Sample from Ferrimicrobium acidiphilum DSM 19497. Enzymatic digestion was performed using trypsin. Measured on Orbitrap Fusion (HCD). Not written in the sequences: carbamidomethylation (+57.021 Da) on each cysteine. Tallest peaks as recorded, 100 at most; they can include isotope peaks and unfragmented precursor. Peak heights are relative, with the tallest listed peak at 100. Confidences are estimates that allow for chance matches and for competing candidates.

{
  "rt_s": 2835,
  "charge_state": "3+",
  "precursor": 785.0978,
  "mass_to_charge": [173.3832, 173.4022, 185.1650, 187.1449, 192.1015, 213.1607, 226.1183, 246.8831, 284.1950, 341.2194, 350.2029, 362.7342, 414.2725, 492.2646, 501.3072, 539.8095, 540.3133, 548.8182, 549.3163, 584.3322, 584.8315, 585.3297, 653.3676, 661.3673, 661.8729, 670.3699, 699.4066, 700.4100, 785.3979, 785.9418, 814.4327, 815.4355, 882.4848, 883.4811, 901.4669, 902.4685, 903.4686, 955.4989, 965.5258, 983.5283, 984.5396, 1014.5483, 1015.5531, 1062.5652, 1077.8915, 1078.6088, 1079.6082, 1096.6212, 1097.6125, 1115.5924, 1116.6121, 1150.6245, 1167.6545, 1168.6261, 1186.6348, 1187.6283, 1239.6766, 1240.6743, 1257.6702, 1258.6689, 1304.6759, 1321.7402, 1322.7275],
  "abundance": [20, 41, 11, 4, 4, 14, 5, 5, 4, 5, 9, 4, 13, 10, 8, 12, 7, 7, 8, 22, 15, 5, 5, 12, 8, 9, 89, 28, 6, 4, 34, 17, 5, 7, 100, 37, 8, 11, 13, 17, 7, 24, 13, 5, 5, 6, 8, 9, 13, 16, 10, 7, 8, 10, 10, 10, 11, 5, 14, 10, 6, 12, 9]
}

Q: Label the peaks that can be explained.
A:
ion	m/z
y4+	414.2725
y5+	501.3072
y7+	699.4066
y7++	350.2029
y8+	814.4327
y9+	901.4669
y10+	1014.5483
y11+	1115.5924
y12+	1186.6348
y13+	1257.6702
b2+	213.1607
b3+	284.1950
b4+	341.2194
b8+	882.4848
b9+	983.5283
b10+	1096.6212
b11+	1167.6545
y12-H2O+	1168.6261
y21-NH3++	1062.5652
b9-H2O+	965.5258
b10-H2O+	1078.6088
b11-NH3+	1150.6245
b13-H2O+	1321.7402
b13-NH3+	1322.7275
a2+	185.1650
y7+ 13C	700.4100
y8+ 13C	815.4355
y9+ 13C	902.4685
y9+ 13C2	903.4686
b9+ 13C	984.5396
y10+ 13C	1015.5531
b10-H2O+ 13C	1079.6082
y12+ 13C	1187.6283
y13+ 13C	1258.6689

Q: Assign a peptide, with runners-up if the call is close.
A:
* VLAGLNWQTIAATLSDPTSPVAK (prob. 99%)